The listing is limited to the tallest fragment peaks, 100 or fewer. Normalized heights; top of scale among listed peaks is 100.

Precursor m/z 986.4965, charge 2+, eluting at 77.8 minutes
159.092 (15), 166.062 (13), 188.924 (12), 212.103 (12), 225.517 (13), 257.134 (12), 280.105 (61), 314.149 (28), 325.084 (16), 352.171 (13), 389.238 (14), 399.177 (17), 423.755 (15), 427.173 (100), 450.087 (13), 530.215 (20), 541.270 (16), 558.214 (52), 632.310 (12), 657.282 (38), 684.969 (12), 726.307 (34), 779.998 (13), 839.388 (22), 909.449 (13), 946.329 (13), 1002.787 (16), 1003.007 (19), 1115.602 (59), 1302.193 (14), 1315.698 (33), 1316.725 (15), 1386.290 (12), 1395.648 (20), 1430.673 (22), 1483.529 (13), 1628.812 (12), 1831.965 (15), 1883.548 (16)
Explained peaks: b1+ (166.06), int. PN (212.10), b2+ (280.11), y3+ (389.24), a3+ (399.18), b3+ (427.17), a4+ (530.22), b4+ (558.21), b5+ (657.28), b6-H2O+ (726.31), b7-H2O+ (839.39), y10+ (1115.60)
Best hit: (+27.99)-HNFMVSLPNITDSVIEK
Confidence: tentative
Neutral mass: 1970.978 Da

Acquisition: Organism: Mus musculus. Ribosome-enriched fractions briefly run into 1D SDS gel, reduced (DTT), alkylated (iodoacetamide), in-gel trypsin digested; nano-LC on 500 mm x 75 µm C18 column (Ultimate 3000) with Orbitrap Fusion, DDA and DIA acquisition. Sample conditions: strain: CD-1 IGS. The protease used was trypsin. Recorded on Orbitrap Fusion.